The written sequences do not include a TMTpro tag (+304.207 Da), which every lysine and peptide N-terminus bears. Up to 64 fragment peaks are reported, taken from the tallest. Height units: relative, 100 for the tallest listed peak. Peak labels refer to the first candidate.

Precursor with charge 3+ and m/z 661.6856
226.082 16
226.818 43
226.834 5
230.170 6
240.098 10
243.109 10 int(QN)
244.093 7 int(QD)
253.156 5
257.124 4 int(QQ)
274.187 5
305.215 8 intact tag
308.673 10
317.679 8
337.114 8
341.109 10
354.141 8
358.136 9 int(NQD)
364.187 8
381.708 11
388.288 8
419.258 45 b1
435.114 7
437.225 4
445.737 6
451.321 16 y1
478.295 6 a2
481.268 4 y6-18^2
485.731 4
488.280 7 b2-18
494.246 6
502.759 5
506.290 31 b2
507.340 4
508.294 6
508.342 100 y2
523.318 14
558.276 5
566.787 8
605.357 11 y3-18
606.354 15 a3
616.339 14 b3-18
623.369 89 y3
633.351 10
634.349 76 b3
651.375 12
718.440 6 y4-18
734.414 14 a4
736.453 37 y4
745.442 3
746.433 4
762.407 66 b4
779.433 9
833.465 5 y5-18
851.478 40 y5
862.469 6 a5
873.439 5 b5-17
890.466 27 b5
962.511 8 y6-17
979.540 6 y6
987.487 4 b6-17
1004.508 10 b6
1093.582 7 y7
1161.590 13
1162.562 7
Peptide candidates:
  NSQQQNQDLS(fo)GK (confidence 90%)
Modified residues: formylation on S10; Elemental formula: C69[13C]14H137N21[15N]4O30; Monoisotopic mass: 1982.0314 Da; Error: +1.8 ppm; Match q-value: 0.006; Protein match: Uncharacterized protein (B9G79_15255, A0A1Z3NBL8); Location: 85-96; Observed mass: 1982.035 Da

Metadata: Digestion protease: trypsin. The instrument was Orbitrap Fusion Lumos.